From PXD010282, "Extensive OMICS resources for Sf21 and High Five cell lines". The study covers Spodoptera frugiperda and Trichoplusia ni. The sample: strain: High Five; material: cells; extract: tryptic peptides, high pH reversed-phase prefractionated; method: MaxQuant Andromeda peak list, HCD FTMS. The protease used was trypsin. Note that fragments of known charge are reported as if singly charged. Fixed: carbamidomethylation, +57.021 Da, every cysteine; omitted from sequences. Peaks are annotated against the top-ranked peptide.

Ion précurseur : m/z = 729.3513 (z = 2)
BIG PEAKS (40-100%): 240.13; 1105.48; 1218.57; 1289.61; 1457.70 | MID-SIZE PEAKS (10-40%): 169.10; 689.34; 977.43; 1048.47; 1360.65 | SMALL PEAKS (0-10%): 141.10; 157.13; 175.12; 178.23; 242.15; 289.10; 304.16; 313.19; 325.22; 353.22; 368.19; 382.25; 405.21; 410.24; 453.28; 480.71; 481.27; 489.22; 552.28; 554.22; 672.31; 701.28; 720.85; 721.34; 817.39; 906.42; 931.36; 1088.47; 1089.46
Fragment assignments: y(1) at 175.12, y(2) at 304.16, y(3) at 405.21, y(4) at 552.28, y(5) at 689.34, y(6) at 817.39, y(7) at 977.43, y(7)(2+) at 489.22, y(8) at 1048.47, y(9) at 1105.48, y(10) at 1218.57, y(11) at 1289.61, y(12) at 1360.65, b(2) at 169.10, b(3) at 240.13, b(4) at 353.22, b(5) at 410.24, b(6) at 481.27, b(9) at 906.42, y(5)-NH3 at 672.31, y(7)-NH3(2+) at 480.71, a(2) at 141.10, a(4) at 325.22, a(5) at 382.25, a(6) at 453.28, precursor at 1457.70, int. ALG at 242.15, int. CQ at 289.10, int. AALG at 313.19
Sequences that fit:
  PAALGACQHFTER | confident, 99%
Chemical formula: C62H96N20O19S; Theoretical neutral mass: 1456.6881 Da; Intensity explained: 96%; Cleavages seen: 12 of 12; Protein: T-complex protein 1 subunit eta (LOC113507248, A0A7E5WZQ1); Species: Trichoplusia ni; Measured neutral mass: 1456.688 Da; Specificity: one end was not made by the enzyme